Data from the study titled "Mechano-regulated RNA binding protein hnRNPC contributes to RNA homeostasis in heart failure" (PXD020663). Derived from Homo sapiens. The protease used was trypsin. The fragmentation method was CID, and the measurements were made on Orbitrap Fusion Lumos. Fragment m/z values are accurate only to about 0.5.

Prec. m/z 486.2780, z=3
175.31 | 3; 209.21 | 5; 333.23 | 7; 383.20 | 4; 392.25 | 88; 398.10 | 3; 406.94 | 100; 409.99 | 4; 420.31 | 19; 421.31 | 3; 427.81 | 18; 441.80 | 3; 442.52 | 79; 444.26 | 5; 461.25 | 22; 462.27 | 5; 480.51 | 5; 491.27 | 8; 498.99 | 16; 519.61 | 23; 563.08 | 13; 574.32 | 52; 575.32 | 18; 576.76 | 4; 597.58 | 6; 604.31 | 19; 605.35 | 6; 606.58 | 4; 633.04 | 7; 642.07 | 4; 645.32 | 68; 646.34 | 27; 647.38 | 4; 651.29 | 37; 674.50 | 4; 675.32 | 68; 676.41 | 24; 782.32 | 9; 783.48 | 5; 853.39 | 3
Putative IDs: {"(tmtpro)-N(deam)ALAHALQSAR": "99%"}
Mods: a TMTpro tag on the N-terminus and deamidation on N1; Calculated mass: 1455.8119 Da; Intensity explained: 75%; Bond coverage: 9 of 10; Neutral mass: 1455.812 Da
Ion assignments: 333.23 -> y3 | 461.25 -> y4 | 574.32 -> y5 | 645.32 -> y6 | 782.32 -> y7 | 853.39 -> y8 | 519.61 -> y10++ | 420.31 -> b1 | 491.27 -> b2 | 604.31 -> b3 | 675.32 -> b4 | 406.94 -> b5++ | 442.52 -> b6++ | 498.99 -> b7++ | 563.08 -> b8++ | 642.07 -> b10++ | 444.26 -> y4-NH3 | 421.31 -> b1 M+1 | 462.27 -> y4 M+1 | 575.32 -> y5 M+1 | 605.35 -> b3 M+1 | 646.34 -> y6 M+1 | 676.41 -> b4 M+1 | 783.48 -> y7 M+1